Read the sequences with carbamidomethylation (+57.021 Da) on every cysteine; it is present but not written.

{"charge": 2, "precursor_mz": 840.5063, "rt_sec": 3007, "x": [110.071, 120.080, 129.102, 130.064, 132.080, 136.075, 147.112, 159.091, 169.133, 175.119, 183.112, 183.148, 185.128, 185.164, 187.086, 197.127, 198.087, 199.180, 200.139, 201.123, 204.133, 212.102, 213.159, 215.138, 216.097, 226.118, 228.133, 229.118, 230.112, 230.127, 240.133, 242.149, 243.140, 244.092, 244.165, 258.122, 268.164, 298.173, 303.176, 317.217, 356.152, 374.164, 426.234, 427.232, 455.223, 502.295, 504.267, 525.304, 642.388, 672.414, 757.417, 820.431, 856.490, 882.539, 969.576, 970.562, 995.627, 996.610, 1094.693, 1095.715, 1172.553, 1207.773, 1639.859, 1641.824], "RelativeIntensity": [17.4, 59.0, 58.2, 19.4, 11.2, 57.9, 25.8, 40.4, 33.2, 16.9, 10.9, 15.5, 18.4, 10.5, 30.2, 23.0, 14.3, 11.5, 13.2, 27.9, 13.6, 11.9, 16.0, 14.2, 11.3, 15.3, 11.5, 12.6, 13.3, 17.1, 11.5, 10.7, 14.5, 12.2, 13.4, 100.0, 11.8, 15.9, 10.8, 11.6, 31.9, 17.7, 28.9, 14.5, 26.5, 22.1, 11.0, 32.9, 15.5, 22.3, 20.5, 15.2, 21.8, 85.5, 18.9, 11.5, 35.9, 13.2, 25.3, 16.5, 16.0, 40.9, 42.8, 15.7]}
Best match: GTNTVIVLPIGIGQLGK, probability 99%
Mass error: -0.1 ppm; Matched intensity: 29%; Cleavages seen: 9 of 16; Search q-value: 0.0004; Order taken from the database: G1-T4, P9-I12, G13-Q14
Peak identities: 147.11 is y(1); 204.13 is y(2); 317.22 is y(3); 502.30 is y(5); 882.54 is y(9); 995.63 is y(10); 1094.69 is y(11); 1207.77 is y(12); 374.16 is b(4); 129.10 is y(1)-H2O; 356.15 is b(4)-H2O; 455.22 is b(5)-H2O; 228.13 is GIG internal; 268.16 is PIG internal
Another precursor seems to contribute: AWVPVTQVPNCWLLVDGVNKPK, 3+, precursor 840.79. Ions: 244.17 is y(2); 258.12 is b(2); 642.39 is y(6); 757.42 is y(7); 856.49 is y(8); 1639.86 is y(14)

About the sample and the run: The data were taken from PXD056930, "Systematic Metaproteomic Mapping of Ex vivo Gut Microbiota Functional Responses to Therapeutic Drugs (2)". Ex vivo fecal microbiota cultured with drugs; proteins trypsin-digested; label-free nanoLC-MS/MS on C18 tip column, 1 h gradient, Orbitrap Exploris 480, DDA top-15 HCD. Recorded for this sample: organism: human gut metagenome; material: feces (ex vivo cultured gut microbiota). Proteins were cut into peptides with trypsin. Recorded with HCD fragmentation (instrument: Orbitrap Exploris 480).